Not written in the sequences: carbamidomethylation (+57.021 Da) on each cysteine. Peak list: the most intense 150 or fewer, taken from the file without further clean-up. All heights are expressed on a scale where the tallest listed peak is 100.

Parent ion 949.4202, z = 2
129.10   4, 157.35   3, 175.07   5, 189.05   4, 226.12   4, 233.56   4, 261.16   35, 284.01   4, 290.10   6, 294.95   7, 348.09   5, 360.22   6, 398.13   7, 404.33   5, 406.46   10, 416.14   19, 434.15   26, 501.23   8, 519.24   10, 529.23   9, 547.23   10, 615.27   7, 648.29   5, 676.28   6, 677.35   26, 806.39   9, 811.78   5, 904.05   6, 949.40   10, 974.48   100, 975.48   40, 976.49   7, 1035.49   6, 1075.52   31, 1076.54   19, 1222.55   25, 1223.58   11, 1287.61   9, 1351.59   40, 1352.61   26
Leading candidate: SSDSGIEM[Oxidation]TPAESTEVNK, almost certain, 99%
Modified residues: oxidation on M8 | Elemental formula: C75H124N20O35S | Calculated mass: 1896.8259 Da | Precursor mass error: -0.0 ppm | Matched intensity: 75% | Taxon: Homo sapiens | Precursor neutral mass: 1896.826 Da | Residues the ladder does not order: S4-G5, P10-A11, S13-E15, N17-K18
Labelled peaks: 974.48 y9 | 1351.59 y12 | 975.48 y9 isotope | 261.16 y2 | 1075.52 y10 | 434.15 b5 | 677.35 y6 | 1222.55 y11 | 416.14 b5-H2O | 1076.54 y10 isotope | 519.24 a6 | 547.23 b6 | 806.39 y7 | 529.23 b6-H2O | 1287.61 y12-CH4SO | 676.28 b7 | 290.10 b3 | 360.22 y3 | 175.07 b2 | 129.10 y1-H2O

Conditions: Species sampled: Homo sapiens. These are HCD spectra.